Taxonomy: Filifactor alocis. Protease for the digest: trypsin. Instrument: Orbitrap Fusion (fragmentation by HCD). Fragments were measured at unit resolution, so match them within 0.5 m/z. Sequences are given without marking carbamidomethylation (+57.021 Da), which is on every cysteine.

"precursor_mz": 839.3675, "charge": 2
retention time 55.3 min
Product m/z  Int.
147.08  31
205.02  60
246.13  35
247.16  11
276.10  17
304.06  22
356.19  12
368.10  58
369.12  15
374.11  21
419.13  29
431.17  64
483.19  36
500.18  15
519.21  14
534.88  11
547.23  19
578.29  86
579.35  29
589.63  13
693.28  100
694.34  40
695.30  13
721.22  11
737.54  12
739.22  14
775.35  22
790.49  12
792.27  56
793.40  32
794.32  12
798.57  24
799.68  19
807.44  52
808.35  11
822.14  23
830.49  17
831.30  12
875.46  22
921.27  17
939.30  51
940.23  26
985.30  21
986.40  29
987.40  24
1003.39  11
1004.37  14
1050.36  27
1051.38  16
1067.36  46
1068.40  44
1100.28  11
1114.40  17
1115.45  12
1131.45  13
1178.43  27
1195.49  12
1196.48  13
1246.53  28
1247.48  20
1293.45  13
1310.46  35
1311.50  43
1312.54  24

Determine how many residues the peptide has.
14 residues long.

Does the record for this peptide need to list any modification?
Yes, list oxidation on M1 and oxidation on M7.

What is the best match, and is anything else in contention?
* M[Oxidation]GYDQQM[Oxidation]VDFGQVK (99%)

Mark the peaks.
147.08 → y1
205.02 → b2
246.13 → y2
356.19 → y3-H2O
368.10 → b3
369.12 → b3 isotope
374.11 → y3
431.17 → y4
483.19 → b4
578.29 → y5
579.35 → y5 isotope
693.28 → y6
694.34 → y6 isotope
721.22 → b6-H2O
737.54 → y12^2
739.22 → b6
775.35 → y7-NH3
792.27 → y7
793.40 → y7 isotope
830.49 → prec-H2O^2
939.30 → y8
940.23 → y8 isotope
985.30 → b8
1067.36 → y9
1100.28 → b9
1195.49 → y10
1310.46 → y11

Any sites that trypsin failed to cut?
Zero.

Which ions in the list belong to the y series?
y1, y2, y3, y4, y5, y6, y7, y8, y9, y10, y11 and y12.